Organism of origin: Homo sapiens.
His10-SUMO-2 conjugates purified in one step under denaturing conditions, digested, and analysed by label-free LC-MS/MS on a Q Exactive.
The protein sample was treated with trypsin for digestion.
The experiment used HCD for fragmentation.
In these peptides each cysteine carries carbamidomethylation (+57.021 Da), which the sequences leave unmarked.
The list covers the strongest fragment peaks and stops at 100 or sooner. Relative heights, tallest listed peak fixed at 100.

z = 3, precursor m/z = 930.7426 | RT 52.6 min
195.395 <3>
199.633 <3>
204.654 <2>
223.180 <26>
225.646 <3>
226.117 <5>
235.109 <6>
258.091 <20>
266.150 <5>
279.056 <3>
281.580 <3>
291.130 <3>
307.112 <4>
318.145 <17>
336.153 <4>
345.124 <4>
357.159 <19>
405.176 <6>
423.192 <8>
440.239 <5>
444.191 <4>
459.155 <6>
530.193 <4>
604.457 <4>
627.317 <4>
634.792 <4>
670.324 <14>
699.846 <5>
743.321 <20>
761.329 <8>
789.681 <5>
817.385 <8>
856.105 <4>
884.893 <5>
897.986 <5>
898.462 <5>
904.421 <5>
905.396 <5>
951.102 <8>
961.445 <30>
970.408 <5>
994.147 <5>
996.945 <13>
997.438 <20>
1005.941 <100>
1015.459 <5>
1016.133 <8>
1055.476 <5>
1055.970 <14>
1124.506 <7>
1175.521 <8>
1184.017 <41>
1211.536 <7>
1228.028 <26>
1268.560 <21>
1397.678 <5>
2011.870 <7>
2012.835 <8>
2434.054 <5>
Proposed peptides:
1. TSFSPCVPQCQTQGSYGSFTEQHR isolated at M+1 [90%]
Elemental formula: C117H173N35O41S2
Calculated monoisotopic mass: 2788.1970 Da
From protein: Keratinocyte proline-rich protein (KPRP, Q5T749)
Species: Homo sapiens
Residues the ladder does not order: T1-F3, P5-C6, P8-Q13, T20-E21, Q22-R24
Peak identities:
  440.239 y3+
  670.324 y5+
  817.385 y6+
  904.421 y7+
  961.445 y8+
  1124.506 y9+
  1211.536 y10+
  1268.560 y11+
  634.792 y11++
  1005.941 y17++
  1055.476 y18++
  1184.017 y20++
  336.153 b3+
  423.192 b4+
  996.945 y17-H2O++
  997.438 y17-NH3++
  1175.521 y20-NH3++
  318.145 b3-H2O+
  405.176 b4-H2O+
  761.329 b7-H2O+
  226.117 int(PQ)
  235.109 int(SF)
  258.091 int(PC)
  345.124 int(SPC)
  357.159 int(PCV)
  444.191 int(SPCV)
  1055.970 y18++ iso1